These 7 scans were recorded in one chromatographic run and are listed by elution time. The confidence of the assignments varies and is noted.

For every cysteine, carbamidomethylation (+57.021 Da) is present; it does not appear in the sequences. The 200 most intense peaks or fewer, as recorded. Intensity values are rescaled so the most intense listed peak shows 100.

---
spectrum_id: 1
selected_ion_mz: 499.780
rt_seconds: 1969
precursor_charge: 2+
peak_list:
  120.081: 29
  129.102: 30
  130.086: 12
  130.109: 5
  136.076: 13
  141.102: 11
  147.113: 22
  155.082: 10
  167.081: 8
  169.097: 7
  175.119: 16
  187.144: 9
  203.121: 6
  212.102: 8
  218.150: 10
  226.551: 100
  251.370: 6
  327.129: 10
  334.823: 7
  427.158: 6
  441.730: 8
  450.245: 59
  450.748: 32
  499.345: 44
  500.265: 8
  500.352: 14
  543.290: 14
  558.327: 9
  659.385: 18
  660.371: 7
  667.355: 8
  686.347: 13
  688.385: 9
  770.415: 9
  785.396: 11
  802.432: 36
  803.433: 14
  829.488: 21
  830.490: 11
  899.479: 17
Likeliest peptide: VPNDIELAK
How sure: 0.95
Fragment ions:
m/z 129.10: y1-H2O
m/z 130.09: y1-NH3
m/z 147.11: y1
m/z 218.15: y2
m/z 327.13: internal PND
m/z 441.73: y8-NH3 2+
m/z 450.25: y8 2+
m/z 450.75: y8 2+ 13C
m/z 688.39: y6
m/z 785.40: y7-NH3
m/z 802.43: y7
m/z 803.43: y7 13C
m/z 899.48: y8

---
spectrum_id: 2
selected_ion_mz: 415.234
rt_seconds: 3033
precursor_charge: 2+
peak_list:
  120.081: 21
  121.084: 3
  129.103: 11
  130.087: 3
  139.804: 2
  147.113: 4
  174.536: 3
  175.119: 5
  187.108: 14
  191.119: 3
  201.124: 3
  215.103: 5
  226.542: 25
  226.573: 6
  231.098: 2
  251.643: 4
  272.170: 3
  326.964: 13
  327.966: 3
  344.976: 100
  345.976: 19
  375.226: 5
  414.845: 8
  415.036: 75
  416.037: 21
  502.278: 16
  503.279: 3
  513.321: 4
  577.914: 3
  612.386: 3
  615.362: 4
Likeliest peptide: DVIPMVR
How sure: 0.50
Fragment ions:
m/z 175.12: y1
m/z 187.11: a2
m/z 215.10: b2
m/z 251.64: y4 2+
m/z 502.28: y4
m/z 503.28: y4 13C
m/z 615.36: y5

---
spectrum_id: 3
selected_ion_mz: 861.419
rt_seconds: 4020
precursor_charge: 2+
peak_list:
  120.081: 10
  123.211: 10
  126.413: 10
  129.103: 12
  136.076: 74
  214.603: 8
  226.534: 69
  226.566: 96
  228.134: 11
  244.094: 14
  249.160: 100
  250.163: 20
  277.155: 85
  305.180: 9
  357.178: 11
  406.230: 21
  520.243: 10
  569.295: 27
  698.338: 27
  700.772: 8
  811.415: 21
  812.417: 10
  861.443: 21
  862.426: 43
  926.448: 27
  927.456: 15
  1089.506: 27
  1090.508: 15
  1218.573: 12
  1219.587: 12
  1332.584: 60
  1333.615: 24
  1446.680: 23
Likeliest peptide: unidentified

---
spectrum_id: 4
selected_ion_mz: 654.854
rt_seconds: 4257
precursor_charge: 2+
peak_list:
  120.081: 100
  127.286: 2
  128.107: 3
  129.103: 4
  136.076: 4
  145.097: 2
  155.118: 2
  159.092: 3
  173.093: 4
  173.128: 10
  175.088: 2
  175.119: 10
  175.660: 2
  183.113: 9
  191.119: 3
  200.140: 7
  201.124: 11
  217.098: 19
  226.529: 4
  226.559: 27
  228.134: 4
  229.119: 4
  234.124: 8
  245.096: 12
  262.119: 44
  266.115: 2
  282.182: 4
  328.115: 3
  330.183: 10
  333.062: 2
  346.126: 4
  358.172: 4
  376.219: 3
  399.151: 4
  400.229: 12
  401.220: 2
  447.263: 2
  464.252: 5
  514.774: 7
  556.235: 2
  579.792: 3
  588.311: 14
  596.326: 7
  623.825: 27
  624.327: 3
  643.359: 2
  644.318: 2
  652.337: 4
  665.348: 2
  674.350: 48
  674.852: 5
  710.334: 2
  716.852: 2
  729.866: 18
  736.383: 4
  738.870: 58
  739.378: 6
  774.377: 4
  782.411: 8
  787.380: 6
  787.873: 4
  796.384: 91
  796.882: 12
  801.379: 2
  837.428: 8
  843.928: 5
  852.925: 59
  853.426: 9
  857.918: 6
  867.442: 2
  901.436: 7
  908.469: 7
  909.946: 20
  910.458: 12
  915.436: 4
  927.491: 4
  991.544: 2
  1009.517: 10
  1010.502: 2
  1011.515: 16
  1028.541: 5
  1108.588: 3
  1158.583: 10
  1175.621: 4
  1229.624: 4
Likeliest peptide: not identified

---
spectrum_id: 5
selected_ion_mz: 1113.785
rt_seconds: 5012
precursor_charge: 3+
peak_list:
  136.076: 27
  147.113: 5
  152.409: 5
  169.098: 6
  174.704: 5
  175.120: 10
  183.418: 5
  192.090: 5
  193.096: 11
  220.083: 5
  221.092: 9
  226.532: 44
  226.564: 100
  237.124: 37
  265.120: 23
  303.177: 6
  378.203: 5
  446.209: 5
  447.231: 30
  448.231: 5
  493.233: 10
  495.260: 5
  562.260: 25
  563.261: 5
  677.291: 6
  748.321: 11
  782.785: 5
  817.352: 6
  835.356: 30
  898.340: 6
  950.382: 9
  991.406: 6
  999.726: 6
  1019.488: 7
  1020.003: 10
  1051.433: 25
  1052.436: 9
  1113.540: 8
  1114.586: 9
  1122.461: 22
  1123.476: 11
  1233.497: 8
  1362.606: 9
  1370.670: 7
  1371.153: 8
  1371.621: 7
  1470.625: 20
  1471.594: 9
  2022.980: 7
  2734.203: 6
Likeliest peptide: none found

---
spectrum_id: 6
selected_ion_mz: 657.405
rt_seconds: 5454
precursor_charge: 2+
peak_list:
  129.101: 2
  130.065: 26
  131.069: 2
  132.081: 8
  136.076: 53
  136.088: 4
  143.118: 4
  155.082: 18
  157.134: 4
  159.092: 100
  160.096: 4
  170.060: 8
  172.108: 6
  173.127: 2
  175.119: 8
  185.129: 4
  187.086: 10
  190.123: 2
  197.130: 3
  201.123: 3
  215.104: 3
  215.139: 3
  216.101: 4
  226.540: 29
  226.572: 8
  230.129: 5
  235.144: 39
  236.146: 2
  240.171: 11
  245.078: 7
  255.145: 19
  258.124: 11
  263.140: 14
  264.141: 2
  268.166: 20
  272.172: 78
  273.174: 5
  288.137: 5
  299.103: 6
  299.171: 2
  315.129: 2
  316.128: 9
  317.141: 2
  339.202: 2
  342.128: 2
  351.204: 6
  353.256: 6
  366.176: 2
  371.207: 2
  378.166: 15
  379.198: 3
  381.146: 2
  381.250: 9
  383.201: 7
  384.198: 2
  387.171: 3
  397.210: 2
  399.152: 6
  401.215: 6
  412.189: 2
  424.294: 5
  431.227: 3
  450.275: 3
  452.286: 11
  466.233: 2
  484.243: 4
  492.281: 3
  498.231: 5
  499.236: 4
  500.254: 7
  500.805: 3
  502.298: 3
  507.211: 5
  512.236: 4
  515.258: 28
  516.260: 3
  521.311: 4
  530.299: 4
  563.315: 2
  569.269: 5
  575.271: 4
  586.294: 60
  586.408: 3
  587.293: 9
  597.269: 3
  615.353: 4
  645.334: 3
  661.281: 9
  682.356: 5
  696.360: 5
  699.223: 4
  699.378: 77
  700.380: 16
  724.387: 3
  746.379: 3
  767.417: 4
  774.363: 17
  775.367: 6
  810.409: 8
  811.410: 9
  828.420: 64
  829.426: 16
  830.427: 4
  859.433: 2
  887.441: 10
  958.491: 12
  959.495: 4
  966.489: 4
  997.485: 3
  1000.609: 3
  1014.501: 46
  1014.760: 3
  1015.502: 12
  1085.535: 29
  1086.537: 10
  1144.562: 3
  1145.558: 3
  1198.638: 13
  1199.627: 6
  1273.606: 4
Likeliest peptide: not identified
Several fragments fit a peptide of similar m/z: YVDEPGILAWELANEPR (3+), giving y1 175.12, b2 263.14, y2 272.17, b3 378.17, y3 401.22, b4 507.21, y4 515.26, y5 586.29, b6 661.28, y6 699.38, b7 774.36, y7 828.42, b9 958.49, y8 1014.50, y9 1085.54, b10 1144.56, b11 1273.61

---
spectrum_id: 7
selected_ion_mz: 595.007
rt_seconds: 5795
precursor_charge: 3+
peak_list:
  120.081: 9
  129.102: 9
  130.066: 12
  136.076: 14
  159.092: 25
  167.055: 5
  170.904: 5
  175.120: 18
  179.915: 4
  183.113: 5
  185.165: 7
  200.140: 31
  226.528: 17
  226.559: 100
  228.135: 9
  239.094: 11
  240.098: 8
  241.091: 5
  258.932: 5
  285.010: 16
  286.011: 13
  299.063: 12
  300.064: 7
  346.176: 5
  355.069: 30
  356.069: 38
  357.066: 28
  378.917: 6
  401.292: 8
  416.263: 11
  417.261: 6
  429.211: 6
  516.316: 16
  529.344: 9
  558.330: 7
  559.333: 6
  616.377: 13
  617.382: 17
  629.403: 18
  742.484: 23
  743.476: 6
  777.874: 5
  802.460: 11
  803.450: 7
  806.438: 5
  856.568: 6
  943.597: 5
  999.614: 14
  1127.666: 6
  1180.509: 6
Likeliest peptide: not identified

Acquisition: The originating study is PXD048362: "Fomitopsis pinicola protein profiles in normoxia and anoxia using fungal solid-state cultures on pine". Biological source: Fomitopsis pinicola. Digest: trypsin. The instrument in this experiment was Orbitrap Exploris 480.